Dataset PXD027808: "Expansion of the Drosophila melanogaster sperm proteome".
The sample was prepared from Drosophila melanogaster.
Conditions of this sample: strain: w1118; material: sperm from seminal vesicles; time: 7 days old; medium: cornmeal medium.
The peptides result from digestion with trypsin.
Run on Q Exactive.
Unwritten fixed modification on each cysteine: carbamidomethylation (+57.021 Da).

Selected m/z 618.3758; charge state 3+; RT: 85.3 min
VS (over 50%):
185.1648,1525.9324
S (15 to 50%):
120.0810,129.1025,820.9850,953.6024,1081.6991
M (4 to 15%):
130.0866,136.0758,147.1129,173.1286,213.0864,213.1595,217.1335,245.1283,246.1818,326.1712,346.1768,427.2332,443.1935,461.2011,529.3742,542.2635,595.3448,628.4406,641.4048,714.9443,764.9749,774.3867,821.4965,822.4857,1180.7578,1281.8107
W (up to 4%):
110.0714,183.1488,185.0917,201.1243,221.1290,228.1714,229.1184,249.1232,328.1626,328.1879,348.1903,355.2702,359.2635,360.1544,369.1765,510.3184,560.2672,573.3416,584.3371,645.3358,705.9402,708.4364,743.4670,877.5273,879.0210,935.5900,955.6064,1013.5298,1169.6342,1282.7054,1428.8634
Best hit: VIDPFTVKPLDVGLIVK (99%)
Elemental formula: C89H149N19O23 | Explained intensity: 84% | Measured neutral mass: 1852.106 Da
Peak annotations:
147.11: y1
246.18: y2
359.26: y3
529.37: y5
628.44: y6
743.47: y7
953.60: y9
1081.70: y10
1180.76: y11
1281.81: y12
641.40: y12^2
1428.86: y13
714.94: y13^2
1525.93: y14
820.99: y15^2
877.53: y16^2
213.16: b2
328.19: b3
129.10: y1-18
130.09: y1-17
228.17: y2-18
935.59: y9-18
705.94: y13-18^2
185.16: a2
173.13: internal TV-28
185.09: internal DP-28
201.12: internal TV
213.09: internal DP
217.13: internal PF-28
221.13: internal FT-28
229.12: internal ID
245.13: internal PF
249.12: internal FT
326.17: internal IDP
328.16: internal PFT-18
346.18: internal PFT
348.19: internal FTV
360.15: internal DPF
461.20: internal DPFT
573.34: internal PFTVK
595.34: internal PLDVGL
120.08: imm(F)